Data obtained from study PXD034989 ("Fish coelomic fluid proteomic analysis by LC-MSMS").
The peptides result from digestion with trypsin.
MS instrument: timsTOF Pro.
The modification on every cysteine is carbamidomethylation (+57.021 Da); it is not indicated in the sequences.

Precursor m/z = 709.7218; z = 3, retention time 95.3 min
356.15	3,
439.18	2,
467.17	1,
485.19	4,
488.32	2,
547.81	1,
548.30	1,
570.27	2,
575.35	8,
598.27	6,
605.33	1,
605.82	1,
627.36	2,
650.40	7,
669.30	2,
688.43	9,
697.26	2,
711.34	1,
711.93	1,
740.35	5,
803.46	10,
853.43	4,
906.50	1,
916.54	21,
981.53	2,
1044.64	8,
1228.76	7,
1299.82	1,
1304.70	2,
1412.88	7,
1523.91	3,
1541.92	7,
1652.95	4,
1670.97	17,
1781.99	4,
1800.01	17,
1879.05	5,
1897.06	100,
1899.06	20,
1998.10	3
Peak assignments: internal PEE (356.15) | b4-H2O (439.18) | internal PEEE (485.19) | y4 (488.32) | y5 (575.35) | internal PEEEL (598.27) | y12(2+) (650.40) | y6 (688.43) | b6-H2O (697.26) | y7 (803.46) | y8 (916.54) | y9 (1044.64) | y11 (1228.76) | y13 (1412.88) | y14-H2O (1523.91) | y14 (1541.92) | y15-H2O (1652.95) | y15 (1670.97) | y16-H2O (1781.99) | y16 (1800.01) | y17-H2O (1879.05) | y17 (1897.06) | y18 (1998.10)
Peptide: ETPEEELAALKLDLSTVLR
Reliability: 99%
Elemental formula: C93H159N23O33 | Monoisotopic mass: 2126.1471 Da | Precursor error: -1.6 ppm | Intensity explained: 83% | Backbone bonds with an ion: 14 of 18 | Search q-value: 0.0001 | From protein: C-type lectin domain-containing protein (LOC100301666, A0A8C7SWX8) | Protein positions: 54-72 | Precursor neutral mass: 2126.144 Da